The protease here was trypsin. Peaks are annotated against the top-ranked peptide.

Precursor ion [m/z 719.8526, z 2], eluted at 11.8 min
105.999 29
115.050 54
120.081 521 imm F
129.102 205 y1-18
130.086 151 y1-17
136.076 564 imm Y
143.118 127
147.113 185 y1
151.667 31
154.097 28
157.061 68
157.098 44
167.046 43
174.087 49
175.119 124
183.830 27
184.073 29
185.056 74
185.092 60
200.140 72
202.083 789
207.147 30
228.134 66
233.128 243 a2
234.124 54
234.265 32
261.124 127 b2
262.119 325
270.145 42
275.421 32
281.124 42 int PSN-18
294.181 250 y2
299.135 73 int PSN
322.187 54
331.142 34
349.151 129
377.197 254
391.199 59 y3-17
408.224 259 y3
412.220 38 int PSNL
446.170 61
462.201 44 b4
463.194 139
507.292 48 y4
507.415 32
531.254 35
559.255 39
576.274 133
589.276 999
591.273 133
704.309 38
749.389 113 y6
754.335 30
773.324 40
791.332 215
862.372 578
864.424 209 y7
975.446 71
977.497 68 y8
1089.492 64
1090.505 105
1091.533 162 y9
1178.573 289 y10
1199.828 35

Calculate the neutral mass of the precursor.
Using (m/z − 1.00728) × 2, the mass is 1437.691 Da.

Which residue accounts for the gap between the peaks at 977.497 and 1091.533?
The interval measures 114.036 and matches asparagine (N), residue mass 114.043.

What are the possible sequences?
YPSNLDNQVNFK, probability 0.99
Further peaks fit a co-eluting peptide: SNFNIASDPDMAR (2+, m/z 719.33): y1 175.119, b2 202.083, b3 349.151, y3 377.197, b4 463.194, b5 576.274, y5 589.276, y7 791.332, y8 862.372, y10 1089.492